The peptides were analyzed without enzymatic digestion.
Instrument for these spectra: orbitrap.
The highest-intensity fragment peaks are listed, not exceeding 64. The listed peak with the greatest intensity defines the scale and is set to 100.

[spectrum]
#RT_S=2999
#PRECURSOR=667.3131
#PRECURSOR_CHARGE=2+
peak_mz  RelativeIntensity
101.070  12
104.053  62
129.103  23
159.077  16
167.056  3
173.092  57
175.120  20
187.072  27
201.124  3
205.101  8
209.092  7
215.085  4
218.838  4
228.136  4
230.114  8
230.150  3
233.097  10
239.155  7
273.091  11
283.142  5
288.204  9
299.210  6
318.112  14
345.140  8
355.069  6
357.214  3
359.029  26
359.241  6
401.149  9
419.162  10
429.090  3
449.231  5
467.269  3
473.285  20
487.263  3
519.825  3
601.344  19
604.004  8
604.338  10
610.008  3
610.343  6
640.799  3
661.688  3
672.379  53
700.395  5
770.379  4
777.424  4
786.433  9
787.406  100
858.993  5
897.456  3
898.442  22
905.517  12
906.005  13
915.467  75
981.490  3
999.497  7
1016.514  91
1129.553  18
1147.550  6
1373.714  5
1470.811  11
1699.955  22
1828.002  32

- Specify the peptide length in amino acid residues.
  12 residues long.

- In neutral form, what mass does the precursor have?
  Neutral mass: 1332.612 Da; formula: (m/z − 1.00728) × 2.

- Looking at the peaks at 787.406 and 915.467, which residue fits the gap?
  That is a gap of 128.061, so it matches glutamine (Q) (residue mass 128.059).

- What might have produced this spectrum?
  - DAMTQDAQNALR, confident

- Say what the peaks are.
  175.120	y1
288.204	y2
359.241	y3
473.285	y4
601.344	y5
672.379	y6
787.406	y7
915.467	y8
1016.514	y9
1147.550	y10
187.072	b2
318.112	b3
419.162	b4
770.379	y7-NH3
897.456	y8-H2O
898.442	y8-NH3
449.231	y8-H2O²⁺
999.497	y9-NH3
1129.553	y10-H2O
401.149	b4-H2O
159.077	a2
205.101	int(MT-CO)
215.085	int(MT-H2O)
230.114	int(TQ)
233.097	int(MT)
345.140	int(TQD)
101.070	imm(Q)
104.053	imm(M)

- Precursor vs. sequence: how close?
  The deviation from the calculated m/z of 667.3119 is +1.8 ppm.